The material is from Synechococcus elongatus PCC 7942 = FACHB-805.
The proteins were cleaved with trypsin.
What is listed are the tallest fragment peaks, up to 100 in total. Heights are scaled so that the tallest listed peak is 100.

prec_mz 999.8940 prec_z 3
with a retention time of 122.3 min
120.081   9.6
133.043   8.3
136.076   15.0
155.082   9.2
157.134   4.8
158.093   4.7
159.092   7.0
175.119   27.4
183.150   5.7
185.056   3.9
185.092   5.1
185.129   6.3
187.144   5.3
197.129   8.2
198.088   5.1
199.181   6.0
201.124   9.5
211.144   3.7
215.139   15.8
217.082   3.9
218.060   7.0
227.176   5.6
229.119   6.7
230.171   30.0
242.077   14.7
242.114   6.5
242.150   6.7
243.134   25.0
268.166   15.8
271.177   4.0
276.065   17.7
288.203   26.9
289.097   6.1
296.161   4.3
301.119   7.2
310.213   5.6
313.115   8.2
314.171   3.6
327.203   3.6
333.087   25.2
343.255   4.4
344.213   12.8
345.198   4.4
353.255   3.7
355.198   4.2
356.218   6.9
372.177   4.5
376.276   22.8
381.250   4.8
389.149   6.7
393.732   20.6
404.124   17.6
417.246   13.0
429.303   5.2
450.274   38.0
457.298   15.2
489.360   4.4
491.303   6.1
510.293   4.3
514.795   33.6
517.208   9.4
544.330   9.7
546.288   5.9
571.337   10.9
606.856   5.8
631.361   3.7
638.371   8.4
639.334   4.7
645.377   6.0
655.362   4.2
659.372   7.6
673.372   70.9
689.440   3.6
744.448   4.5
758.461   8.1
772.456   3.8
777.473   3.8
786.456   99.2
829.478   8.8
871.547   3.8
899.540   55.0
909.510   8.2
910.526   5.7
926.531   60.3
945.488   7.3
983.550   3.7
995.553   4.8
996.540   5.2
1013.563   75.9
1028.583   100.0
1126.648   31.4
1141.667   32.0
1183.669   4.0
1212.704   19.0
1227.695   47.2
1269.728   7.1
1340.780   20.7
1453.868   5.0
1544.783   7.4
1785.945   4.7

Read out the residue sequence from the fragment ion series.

With m/z 999.8940 and charge 3+, the precursor has a neutral mass of 2996.660 Da.

Reading the y ions from the C-terminus, with water plus a proton (19.018) as the start:
y1 175.119: +156.101 = R
y2 288.203: +113.084 = L/I
y3 417.246: +129.043 = E
y4 546.288: +129.042 = E
y5 659.372: +113.084 = L/I
y6 772.456: +113.084 = L/I
y7 829.478: +57.022 = G
y8 926.531: +97.053 = P
y9 1013.563: +87.032 = S
y10 1126.648: +113.085 = L/I
y11 1227.695: +101.047 = T
y12 1340.780: +113.085 = L/I
y13 1453.868: +113.088 = L/I
y? 1785.945: +332.077 = an unassigned stretch
Whole peptide (MH+) minus the last y ion: 1211.72 = an unassigned stretch

Here is the b series, read from the N-terminus and starting from a proton (1.007):
b1 344.213: +343.206 = N with the terminal +229.16
b2 457.298: +113.085 = L/I
b3 544.330: +87.032 = S
b4 673.372: +129.042 = E
b5 786.456: +113.084 = L/I
b6 899.540: +113.084 = L/I
b7 1028.583: +129.043 = E
b8 1141.667: +113.084 = L/I
b9 1212.704: +71.037 = A
b10 1269.728: +57.024 = G
b12 1544.783: +275.055 = a gap, perhaps C(+57.02) + D

From these steps alone: (+229.16)-NLSELLELAG<gap 275.055>LLTLSPGLLEELR. L stands for leucine or isoleucine, which have the same mass.

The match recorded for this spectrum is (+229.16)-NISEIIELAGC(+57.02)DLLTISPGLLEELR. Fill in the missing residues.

275.055: C(+57.02)D, 275.058 by calculation
The whole peptide comes to 2996.631 Da, against 2996.660 measured.

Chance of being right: 0.90
Peaks accounted for: C(cam) immonium at 133.043 | int. PG at 155.082 | int. LA-CO at 157.134 | y1-NH3 at 158.093 | y1 at 175.119 | int. SP at 185.092 | int. LA at 185.129 | int. LT-CO at 187.144 | int. LT-H2O at 197.129 | int. II-CO at 199.181 | int. IS at 201.124 | int. LT at 215.139 | int. SE at 217.082 | int. GC(+57.02) at 218.060 | int. II at 227.176 | int. DL at 229.119 | intact tag at 230.171 | int. SPG at 242.114 | int. LAG at 242.150 | int. EI at 243.134 | int. PGL at 268.166 | y2-NH3 at 271.177 | int. C(+57.02)D at 276.065 | y2 at 288.203 | int. AGC(+57.02) at 289.097 | int. ELA-H2O at 296.161 | int. ELA at 314.171 | int. GC(+57.02)D at 333.087 | b1 at 344.213 | int. ISPG at 355.198 | int. EII at 356.218 | int. LEE at 372.177 | int. PGLL at 381.250 | int. C(+57.02)DL at 389.149 | int. AGC(+57.02)D at 404.124 | y3 at 417.246 | a2 at 429.303 | b2 at 457.298 | int. PGLLE at 510.293 | b3 at 544.330 | y4 at 546.288 | int. PGLLEE at 639.334 | a4 at 645.377 | b4-H2O at 655.362 | y5 at 659.372 | b4 at 673.372 | a5 at 758.461 | y6 at 772.456 | b5 at 786.456 | y7 at 829.478 | a6 at 871.547 | b6 at 899.540 | y8-NH3 at 909.510 | y8 at 926.531 | y9-H2O at 995.553 | y9-NH3 at 996.540 | y9 at 1013.563 | b7 at 1028.583 | y10 at 1126.648 | b8 at 1141.667 | b9 at 1212.704 | y11 at 1227.695 | b10 at 1269.728 | y12 at 1340.780 | y13 at 1453.868 | b12 at 1544.783 | y16 at 1785.945